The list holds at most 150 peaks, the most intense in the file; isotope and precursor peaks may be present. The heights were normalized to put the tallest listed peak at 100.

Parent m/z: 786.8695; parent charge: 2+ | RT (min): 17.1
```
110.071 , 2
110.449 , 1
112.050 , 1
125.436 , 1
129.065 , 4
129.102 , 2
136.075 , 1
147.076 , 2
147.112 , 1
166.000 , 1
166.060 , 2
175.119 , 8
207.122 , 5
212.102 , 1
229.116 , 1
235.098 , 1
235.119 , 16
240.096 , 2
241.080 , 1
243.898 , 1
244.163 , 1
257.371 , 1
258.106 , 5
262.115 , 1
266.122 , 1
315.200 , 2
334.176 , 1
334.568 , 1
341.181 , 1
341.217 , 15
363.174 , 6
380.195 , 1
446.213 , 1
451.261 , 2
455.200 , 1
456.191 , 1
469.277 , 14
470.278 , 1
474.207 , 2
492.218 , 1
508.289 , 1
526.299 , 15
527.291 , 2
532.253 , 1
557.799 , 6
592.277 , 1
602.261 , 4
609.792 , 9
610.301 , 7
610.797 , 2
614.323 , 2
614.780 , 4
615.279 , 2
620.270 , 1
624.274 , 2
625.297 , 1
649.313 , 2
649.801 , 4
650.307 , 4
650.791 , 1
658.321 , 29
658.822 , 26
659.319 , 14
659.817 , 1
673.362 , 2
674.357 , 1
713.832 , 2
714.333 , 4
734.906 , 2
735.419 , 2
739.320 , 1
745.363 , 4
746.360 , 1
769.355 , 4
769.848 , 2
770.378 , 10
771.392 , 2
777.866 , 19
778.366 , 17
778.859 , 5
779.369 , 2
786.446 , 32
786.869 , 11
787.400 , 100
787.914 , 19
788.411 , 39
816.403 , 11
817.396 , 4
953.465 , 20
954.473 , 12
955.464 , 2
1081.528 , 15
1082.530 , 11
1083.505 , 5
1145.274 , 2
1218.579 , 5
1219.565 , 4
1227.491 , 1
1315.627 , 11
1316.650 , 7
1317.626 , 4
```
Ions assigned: 110.07 -> imm H, 136.08 -> imm Y, 175.12 -> y1, 207.12 -> int. PH-CO, 235.12 -> int. PH, 240.10 -> b2-H2O, 241.08 -> b2-NH3, 258.11 -> b2, 266.12 -> int. HQ, 363.17 -> int. QPH, 451.26 -> y3, 474.21 -> b4-H2O, 492.22 -> b4, 592.28 -> a5, 602.26 -> b5-H2O, 609.79 -> y9 2+, 614.32 -> y4, 620.27 -> b5, 649.80 -> y10-NH3 2+, 650.31 -> y10-NH3 2+ isotope, 658.32 -> y10 2+, 658.82 -> y10 2+ isotope, 659.32 -> y10 2+ 2nd isotope, 659.82 -> y10 2+ 3rd isotope, 713.83 -> y11-NH3 2+, 739.32 -> b6-H2O, 745.36 -> y5, 746.36 -> y5 isotope, 777.87 -> prec-H2O 2+, 778.37 -> prec-H2O 2+ isotope, 786.87 -> prec 2+, 816.40 -> y6, 953.47 -> y7, 954.47 -> y7 isotope, 1081.53 -> y8, 1082.53 -> y8 isotope, 1218.58 -> y9, 1315.63 -> y10
Peptide matches:
* EQPHQHAMYYLR, probability 99%
Modified residues: none
Chemical formula: C70H101N21O19S
Calculated mass: 1571.7303 Da
Precursor error: -3.7 ppm
Bond coverage: 9 of 11
From protein: Insulin-degrading enzyme (IDE, P14735)
Residues: 676-687
Precursor neutral mass: 1571.724 Da
Residues whose order the peaks leave open: E1-Q2, Y10-L11

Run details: Sample species: Homo sapiens. Recorded for this sample: run type: fraction series; strain: Hep3B; material: cells; health: hepatocellular carcinoma; method: Q Exactive, data-dependent LC-MS/MS; fraction: fraction 4. The data were collected using HCD fragmentation.